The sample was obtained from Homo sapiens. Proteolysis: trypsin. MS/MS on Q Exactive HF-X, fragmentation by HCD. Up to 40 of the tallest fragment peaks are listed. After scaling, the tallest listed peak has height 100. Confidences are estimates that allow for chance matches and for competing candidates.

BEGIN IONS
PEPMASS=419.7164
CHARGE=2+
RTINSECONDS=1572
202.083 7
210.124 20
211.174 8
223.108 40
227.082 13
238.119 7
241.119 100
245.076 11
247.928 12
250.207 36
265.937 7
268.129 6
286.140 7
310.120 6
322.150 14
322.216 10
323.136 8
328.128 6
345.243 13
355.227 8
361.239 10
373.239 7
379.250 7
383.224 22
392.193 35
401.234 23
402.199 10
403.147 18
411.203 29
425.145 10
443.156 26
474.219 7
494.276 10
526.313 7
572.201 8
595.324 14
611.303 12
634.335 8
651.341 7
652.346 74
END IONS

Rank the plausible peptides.
WGTDEVK[Label:2H(4)] - firm, 99%

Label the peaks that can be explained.
250.207 -> y2, 379.250 -> y3, 494.276 -> y4, 595.324 -> y5, 652.346 -> y6, 361.239 -> y3-H2O, 634.335 -> y6-H2O, 411.203 -> parent-NH3++, 403.147 -> internal GTDE

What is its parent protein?
Annexin A4 (ANXA4, P09525), residues 186 to 192.

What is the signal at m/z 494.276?
Peak at m/z 494.276, assigned y4: the last 4 residues (DEVK), charge 1+.

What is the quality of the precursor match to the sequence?
The m/z should be 419.7158 in theory, so the error is +1.4 ppm.